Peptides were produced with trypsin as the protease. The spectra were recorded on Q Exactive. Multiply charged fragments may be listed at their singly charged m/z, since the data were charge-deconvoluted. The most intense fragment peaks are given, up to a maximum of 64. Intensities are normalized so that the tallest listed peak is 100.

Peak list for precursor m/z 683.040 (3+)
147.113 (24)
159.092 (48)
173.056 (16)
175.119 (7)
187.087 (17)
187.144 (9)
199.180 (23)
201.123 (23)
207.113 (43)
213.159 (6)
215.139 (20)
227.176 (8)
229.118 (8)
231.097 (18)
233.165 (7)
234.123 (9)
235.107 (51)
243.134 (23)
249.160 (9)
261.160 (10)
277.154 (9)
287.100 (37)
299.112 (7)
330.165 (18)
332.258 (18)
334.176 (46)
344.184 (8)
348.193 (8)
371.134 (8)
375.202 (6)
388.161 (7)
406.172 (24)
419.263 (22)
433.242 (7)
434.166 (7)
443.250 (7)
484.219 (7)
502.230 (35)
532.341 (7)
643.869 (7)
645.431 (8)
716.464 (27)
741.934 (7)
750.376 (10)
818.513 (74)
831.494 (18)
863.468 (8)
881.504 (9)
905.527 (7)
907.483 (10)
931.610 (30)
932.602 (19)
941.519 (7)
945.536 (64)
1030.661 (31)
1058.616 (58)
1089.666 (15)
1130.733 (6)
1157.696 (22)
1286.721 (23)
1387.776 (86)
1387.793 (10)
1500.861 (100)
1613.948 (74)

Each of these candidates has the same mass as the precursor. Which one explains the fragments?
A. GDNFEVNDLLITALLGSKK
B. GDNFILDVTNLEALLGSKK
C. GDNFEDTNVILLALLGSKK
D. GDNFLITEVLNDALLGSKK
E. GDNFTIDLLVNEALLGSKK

D
Ion types: b and y; matched: 9 for A, 11 for B, 9 for C, 17 for D and 10 for E.

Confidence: confident
Assigned peaks:
y(1)	147.113
b(2)	173.056
int IT-28	187.144
int LI-28	199.180
int EV-28	201.123
int VL	213.159
int IT	215.139
int LI	227.176
int EV	229.118
int TE	231.097
int FL-28	233.165
int FL	261.160
b(3)	287.100
int TEV	330.165
int ITE	344.184
int NFL	375.202
a(4)	406.172
y(4)	419.263
b(4)	434.166
int ITEV	443.250
y(5)	532.341
y(12)^2	643.869
y(6)	645.431
y(7)	716.464
y(14)-18^2	741.934
y(8)	831.494
y(9)	945.536
y(10)	1058.616
y(11)	1157.696
y(12)	1286.721
y(13)	1387.776
y(14)	1500.861
y(15)	1613.948